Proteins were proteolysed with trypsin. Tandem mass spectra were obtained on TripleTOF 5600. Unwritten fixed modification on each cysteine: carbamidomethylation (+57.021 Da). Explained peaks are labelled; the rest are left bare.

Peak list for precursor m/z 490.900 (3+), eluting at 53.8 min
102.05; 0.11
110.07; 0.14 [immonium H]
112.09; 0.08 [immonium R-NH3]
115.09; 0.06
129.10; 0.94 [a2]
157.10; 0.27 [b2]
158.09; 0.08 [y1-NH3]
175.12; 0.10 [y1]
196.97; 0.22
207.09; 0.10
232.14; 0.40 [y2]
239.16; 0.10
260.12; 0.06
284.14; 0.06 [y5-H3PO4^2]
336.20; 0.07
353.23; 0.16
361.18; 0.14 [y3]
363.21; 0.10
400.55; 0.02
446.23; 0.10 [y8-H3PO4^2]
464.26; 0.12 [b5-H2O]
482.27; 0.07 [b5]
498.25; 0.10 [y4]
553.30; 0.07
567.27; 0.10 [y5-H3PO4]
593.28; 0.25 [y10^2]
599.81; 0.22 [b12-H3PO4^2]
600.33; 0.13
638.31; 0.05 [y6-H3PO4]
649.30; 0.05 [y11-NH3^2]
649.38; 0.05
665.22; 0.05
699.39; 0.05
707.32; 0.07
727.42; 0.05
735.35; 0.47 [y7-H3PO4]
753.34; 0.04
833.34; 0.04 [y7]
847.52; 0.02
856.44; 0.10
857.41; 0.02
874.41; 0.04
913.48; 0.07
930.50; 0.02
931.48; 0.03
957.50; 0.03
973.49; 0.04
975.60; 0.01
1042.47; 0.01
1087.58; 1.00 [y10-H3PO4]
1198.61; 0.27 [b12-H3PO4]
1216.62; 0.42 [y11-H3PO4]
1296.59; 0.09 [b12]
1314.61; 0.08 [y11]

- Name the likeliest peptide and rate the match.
  GVEPVRPAS(ph)HEGR
Match probability: 99%

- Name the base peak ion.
  Peak at m/z 1087.58, assigned y10-H3PO4: the last 10 residues (PVRPASHEGR), charge 1+ after loss of phosphoric acid.

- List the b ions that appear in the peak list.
  b2, b5 and b12.

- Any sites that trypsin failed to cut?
  Zero.